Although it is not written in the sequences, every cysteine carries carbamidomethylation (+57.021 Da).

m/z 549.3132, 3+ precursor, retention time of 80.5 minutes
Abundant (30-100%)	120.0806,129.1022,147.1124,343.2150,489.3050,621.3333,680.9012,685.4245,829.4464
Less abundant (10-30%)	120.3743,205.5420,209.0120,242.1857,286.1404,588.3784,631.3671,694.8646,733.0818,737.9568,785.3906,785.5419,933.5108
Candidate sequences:
1. DGIVTRFTAPVTQIK [90%]
Precursor mass error: -1.3 ppm
Matched intensity: 70%
Protein match: WD repeat and HMG-box DNA-binding protein 1 (LOC113502160, A0A7E5WFA3)
Residues: 87-101
Observed mass: 1644.918 Da
Marked peaks:
- 120.0806: F immonium
- 129.1022: y1-H2O
- 147.1124: y1
- 242.1857: y2-H2O
- 286.1404: b3
- 343.2150: y6^2
- 489.3050: y4
- 588.3784: y5
- 621.3333: b12-NH3^2
- 631.3671: y11^2
- 680.9012: y12^2
- 685.4245: y6

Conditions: Species sampled: Trichoplusia ni. Experimental condition: strain: High Five cells; material: purified recombinant human UBR4/KCMF1/CALM1 complex with copurified insect proteins; extract: HisTrap affinity and size-exclusion purification. The protease used was trypsin. Fragment spectra were generated by HCD and measured on Orbitrap Exploris 480.